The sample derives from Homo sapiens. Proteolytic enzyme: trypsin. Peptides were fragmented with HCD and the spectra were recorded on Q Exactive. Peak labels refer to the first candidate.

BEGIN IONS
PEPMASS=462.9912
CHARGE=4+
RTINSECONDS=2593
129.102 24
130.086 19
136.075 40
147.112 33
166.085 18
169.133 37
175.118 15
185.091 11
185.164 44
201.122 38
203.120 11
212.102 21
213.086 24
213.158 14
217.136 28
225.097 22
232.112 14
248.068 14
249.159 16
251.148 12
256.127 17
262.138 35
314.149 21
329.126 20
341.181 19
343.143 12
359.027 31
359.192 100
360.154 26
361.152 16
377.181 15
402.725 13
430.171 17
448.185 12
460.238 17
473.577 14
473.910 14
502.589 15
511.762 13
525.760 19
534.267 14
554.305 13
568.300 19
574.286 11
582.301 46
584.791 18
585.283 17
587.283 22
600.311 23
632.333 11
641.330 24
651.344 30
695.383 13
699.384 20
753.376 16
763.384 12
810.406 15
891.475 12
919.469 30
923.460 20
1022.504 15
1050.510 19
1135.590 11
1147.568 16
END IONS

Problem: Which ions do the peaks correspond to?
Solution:
129.102 → y1-H2O
130.086 → y1-NH3
147.112 → y1
185.164 → a2
213.158 → b2
262.138 → y2
341.181 → y3-H2O
359.192 → y3
473.577 → y13 3+
473.910 → y13 3+ 13C
502.589 → y14 3+
582.301 → b11 2+
584.791 → y11 2+
587.283 → y5
632.333 → y12-H2O 2+
641.330 → y12 2+
753.376 → y14 2+

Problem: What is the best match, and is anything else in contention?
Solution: VLMSHLGRPDGVPMPDK 0.99

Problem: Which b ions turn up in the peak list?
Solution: b2 and b11.

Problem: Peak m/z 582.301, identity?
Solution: m/z 582.301 corresponds to b11 2+, i.e. the first 11 residues (VLMSHLGRPDG), charge 2+.